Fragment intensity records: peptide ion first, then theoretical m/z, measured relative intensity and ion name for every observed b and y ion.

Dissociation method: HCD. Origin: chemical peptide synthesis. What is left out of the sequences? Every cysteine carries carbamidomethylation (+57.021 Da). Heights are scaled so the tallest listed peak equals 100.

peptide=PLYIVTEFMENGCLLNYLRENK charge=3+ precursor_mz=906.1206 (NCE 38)
[147.113]=7 = y1
[211.144]=100 = b2
[261.156]=11 = y2
[374.207]=90 = b3
[487.292]=15 = b4
[546.299]=15 = y4
[659.383]=10 = y5
[822.447]=21 = y6
[936.490]=29 = y7
[1049.574]=25 = y8
[1162.658]=13 = y9
[1322.688]=7 = y10
[1379.710]=15 = y11
[1493.753]=18 = y12
[1622.796]=15 = y13
[1753.836]=6 = y14

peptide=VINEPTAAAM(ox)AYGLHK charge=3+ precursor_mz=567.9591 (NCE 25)
[147.113]=2 = y1
[213.160]=29 = b2
[284.172]=2 = y2
[309.174]=1 = y5^2
[327.203]=7 = b3
[344.692]=1 = y6^2
[397.256]=1 = y3
[418.210]=1 = y7^2
[453.729]=2 = y8^2
[454.277]=3 = y4
[456.245]=6 = b4
[489.247]=1 = y9^2
[524.766]=2 = y10^2
[553.298]=1 = b5
[575.290]=2 = y11^2
[617.341]=3 = y5
[623.816]=100 = y12^2
[654.346]=1 = b6
[688.337]=11 = y13^2
[725.383]=1 = b7
[745.359]=100 = y14^2
[778.382]=1 = b15^2
[796.420]=1 = b8
[801.901]=10 = y15^2
[835.413]=3 = y7
[867.457]=1 = b9
[906.450]=4 = y8
[977.487]=4 = y9
[1048.524]=2 = y10
[1085.530]=1 = b11
[1149.572]=1 = y11
[1246.625]=5 = y12

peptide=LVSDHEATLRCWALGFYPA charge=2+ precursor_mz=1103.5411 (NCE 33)
[187.108]=100 = y2
[213.160]=8 = b2
[350.171]=28 = y3
[552.278]=10 = b5
[641.814]=6 = b11^2
[681.320]=14 = b6
[734.854]=21 = b12^2
[752.357]=7 = b7
[770.372]=51 = b13^2
[826.914]=18 = b14^2
[855.425]=90 = b15^2
[928.959]=38 = b16^2
[1010.491]=18 = b17^2
[1122.590]=4 = b10
[1240.593]=5 = y10
[1353.677]=6 = y11
[1454.725]=9 = y12
[1468.700]=6 = b12
[1525.762]=5 = y13
[1856.911]=6 = b16

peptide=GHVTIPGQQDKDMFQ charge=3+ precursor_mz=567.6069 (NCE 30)
[147.076]=100 = y1
[195.088]=25 = b2
[294.156]=28 = b3
[303.174]=3 = b6^2
[395.204]=21 = b4
[395.714]=2 = b8^2
[508.288]=37 = b5
[597.266]=6 = y10^2
[638.818]=21 = b12^2
[662.362]=6 = b7
[704.338]=19 = b13^2
[783.334]=11 = y6
[790.421]=5 = b8
[911.393]=7 = y7
[918.479]=2 = b9

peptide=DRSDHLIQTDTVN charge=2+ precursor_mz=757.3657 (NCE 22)
[133.061]=1 = y1
[232.129]=4 = y2
[272.135]=2 = b2
[333.177]=7 = y3
[448.204]=3 = y4
[474.194]=7 = b4
[483.244]=7 = b8^2
[533.767]=6 = b9^2
[549.251]=9 = y5
[591.281]=33 = b10^2
[611.253]=10 = b5
[641.805]=81 = b11^2
[677.310]=37 = y6
[691.339]=100 = b12^2
[699.852]=8 = y12^2
[724.337]=24 = b6
[790.394]=9 = y7
[837.421]=53 = b7
[903.478]=1 = y8
[965.480]=23 = b8
[1040.537]=3 = y9
[1066.528]=6 = b9
[1181.555]=10 = b10
[1282.602]=3 = b11

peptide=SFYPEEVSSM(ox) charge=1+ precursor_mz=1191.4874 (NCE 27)
[166.053]=4 = y1
[235.108]=5 = b2
[253.085]=7 = y2
[340.117]=10 = y3
[398.171]=7 = b3
[439.186]=11 = y4
[495.224]=2 = b4
[568.228]=7 = y5
[624.266]=4 = b5
[697.271]=1 = y6
[753.309]=22 = b6
[794.324]=100 = y7
[852.377]=24 = b7
[939.409]=8 = b8
[957.387]=22 = y8
[1026.442]=2 = b9

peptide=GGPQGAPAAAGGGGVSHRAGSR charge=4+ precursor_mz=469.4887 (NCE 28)
[175.119]=2 = y1
[347.516]=5 = y11^3
[366.523]=13 = y12^3
[385.704]=5 = y7^2
[390.203]=20 = y13^3
[463.749]=5 = y9^2
[468.220]=8 = b6
[469.911]=58 = y16^3
[492.260]=10 = y10^2
[520.771]=39 = y11^2
[549.282]=100 = y12^2
[565.273]=3 = b7
[584.800]=45 = y13^2
[620.319]=24 = y14^2
[636.310]=18 = b8
[655.837]=14 = y15^2
[707.347]=18 = b9

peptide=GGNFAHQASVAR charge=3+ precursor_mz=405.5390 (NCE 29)
[115.050]=31 = b2
[173.116]=2 = y3^2
[175.119]=19 = y1
[216.632]=2 = y4^2
[229.093]=19 = b3
[246.156]=31 = y2
[316.180]=1 = y6^2
[345.224]=32 = y3
[376.162]=3 = b4
[384.709]=100 = y7^2
[420.228]=62 = y8^2
[432.257]=55 = y4
[447.199]=1 = b5
[493.762]=55 = y9^2
[503.294]=53 = y5
[550.783]=31 = y10^2
[579.294]=4 = y11^2
[584.258]=2 = b6
[631.352]=73 = y6
[712.316]=1 = b7
[768.411]=21 = y7
[839.448]=6 = y8